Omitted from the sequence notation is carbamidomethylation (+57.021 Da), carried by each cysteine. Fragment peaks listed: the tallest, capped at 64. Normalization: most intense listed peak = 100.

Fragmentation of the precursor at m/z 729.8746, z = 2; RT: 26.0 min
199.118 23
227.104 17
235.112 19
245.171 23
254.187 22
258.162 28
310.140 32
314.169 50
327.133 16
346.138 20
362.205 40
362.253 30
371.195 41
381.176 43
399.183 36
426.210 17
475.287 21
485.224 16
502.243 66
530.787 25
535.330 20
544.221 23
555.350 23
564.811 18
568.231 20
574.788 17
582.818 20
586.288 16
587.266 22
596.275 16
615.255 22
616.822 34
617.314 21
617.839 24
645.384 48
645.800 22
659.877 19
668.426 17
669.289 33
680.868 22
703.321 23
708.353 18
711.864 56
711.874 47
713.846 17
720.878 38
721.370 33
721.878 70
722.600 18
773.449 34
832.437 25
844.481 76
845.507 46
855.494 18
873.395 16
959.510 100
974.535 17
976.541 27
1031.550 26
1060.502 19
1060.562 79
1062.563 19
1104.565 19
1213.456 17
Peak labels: y(3) 362.205 | b(4)-H2O 381.176 | b(4) 399.183 | y(4) 475.287 | y(10)^2 530.787 | a(6) 587.266 | b(6) 615.255 | y(6) 645.384 | precursor-H2O^2 720.878 | precursor-NH3^2 721.370 | y(7) 773.449 | y(8) 844.481 | y(9) 959.510 | y(10) 1060.562
Shortlist:
#1 AETPTDAQGLLSQK (very high)
Modified residues: none; Formula: C61H103N17O24; Explained intensity: 32%; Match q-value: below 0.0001; Order taken from the database: A1-P4, G9-L10, S12-K14

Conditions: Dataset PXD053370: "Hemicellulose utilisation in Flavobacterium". The sample analysed here came from Flavobacterium sp. F52. Conditions of this sample: strain: DSM2064 (UW101); material: whole cells; medium: minimal A medium with xyloglucan. Proteins were subjected to digestion with trypsin. Recorded on Orbitrap Fusion.